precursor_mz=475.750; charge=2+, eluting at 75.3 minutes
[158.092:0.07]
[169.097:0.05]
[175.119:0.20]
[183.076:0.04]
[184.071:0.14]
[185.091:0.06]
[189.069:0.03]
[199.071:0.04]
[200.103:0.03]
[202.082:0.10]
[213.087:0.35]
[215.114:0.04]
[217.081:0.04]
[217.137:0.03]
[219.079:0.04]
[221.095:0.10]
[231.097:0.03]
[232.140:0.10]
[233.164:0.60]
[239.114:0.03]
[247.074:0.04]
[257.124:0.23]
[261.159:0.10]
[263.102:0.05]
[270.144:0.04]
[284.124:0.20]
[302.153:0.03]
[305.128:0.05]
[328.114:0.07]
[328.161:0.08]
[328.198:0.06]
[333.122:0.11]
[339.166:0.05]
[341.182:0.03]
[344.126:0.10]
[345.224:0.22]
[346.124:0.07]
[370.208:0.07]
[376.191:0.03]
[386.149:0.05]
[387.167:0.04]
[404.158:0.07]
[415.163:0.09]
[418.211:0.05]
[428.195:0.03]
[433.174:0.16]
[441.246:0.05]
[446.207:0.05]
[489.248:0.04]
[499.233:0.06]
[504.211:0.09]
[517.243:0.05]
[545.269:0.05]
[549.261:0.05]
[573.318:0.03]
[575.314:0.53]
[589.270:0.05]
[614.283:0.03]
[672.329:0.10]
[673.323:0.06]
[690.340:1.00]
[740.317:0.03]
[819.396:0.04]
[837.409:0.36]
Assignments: 175.119 y1 +R, 232.140 y2 +G, 345.224 y3 +L, 575.314 y5 +TE, 690.340 y6 +D, 837.409 y7 +F, 261.159 b2 +LF, 376.191 b3 +D, 158.092 y1-NH3, 215.114 y2-NH3, 328.198 y3-NH3, 672.329 y6-H2O, 819.396 y7-H2O, 233.164 a2, 199.071 internal-DT-H2O, 213.087 internal-TE-H2O, 217.081 internal-DT, 231.097 internal-TE, 263.102 internal-FD, 328.114 internal-DTE-H2O, 346.124 internal-DTE
Likeliest peptide: LFDTELGR
Match probability: 99%
Modifications: none | Backbone bonds with an ion: 6 of 7 | Protein: Hydrolase, carbon-nitrogen family (SPOA0076, Q5LLF1) | Position in protein: 142-149 | Taxon: Ruegeria pomeroyi | Measured neutral mass: 949.485 Da

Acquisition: The study covers Alteromonas macleodii and Ruegeria pomeroyi DSS-3. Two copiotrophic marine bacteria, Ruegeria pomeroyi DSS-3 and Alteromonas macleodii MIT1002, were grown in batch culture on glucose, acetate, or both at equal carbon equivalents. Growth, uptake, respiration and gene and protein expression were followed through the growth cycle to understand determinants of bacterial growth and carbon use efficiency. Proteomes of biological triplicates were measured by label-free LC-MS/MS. Experimental condition: strain: DSS-3; material: cells; medium: acetate. The sample was digested using trypsin. Measurements were performed with Orbitrap Fusion as the instrument.